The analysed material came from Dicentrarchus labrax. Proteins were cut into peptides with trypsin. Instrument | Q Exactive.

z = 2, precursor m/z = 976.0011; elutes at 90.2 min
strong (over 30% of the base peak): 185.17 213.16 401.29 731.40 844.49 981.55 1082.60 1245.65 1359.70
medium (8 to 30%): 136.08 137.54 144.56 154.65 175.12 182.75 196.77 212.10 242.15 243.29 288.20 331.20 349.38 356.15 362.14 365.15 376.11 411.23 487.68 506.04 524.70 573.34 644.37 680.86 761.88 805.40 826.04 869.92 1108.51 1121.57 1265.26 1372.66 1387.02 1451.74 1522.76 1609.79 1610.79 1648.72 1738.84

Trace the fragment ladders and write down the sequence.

The neutral mass is 1949.988 Da for the 2+ precursor at m/z 976.0011.

y ladder (C-terminus first), start = water + proton (19.018):
y1 175.12: +156.10 = R
y2 288.20: +113.08 = L/I
y3 401.29: +113.09 = L/I
y5 573.34: +172.05 = a gap, perhaps D + G
y6 644.37: +71.03 = A
y7 731.40: +87.03 = S
y8 844.49: +113.09 = L/I
y9 981.55: +137.06 = H
y10 1082.60: +101.05 = T
y11 1245.65: +163.05 = Y
y12 1359.70: +114.05 = N
y13 1522.76: +163.06 = Y
y14 1609.79: +87.03 = S
y15 1738.84: +129.05 = E
Subtract the last y ion from the whole peptide (MH+): 212.15 = a gap, perhaps L/I + V

Combined: {212.15}ESYNYTHLSA{172.05}LLR. These steps give only the mass of each gap. Read L as L or I.

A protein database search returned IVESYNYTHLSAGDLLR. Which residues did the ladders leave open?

212.15 = IV (calculated 212.152)
172.05 = GD (calculated 172.048)
The peptide's calculated mass is 1949.985 Da.

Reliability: confident, 99%
Labelled peaks: 136.08 -> Imm-Y; 175.12 -> y1; 185.17 -> a2; 213.16 -> b2; 288.20 -> y2; 365.15 -> int(SYN); 401.29 -> y3; 411.23 -> b4-H2O; 573.34 -> y5; 644.37 -> y6; 731.40 -> y7; 761.88 -> y13^2; 805.40 -> y14^2; 844.49 -> y8; 869.92 -> y15^2; 981.55 -> y9; 1082.60 -> y10; 1245.65 -> y11; 1359.70 -> y12; 1522.76 -> y13; 1609.79 -> y14; 1610.79 -> y14 iso1; 1738.84 -> y15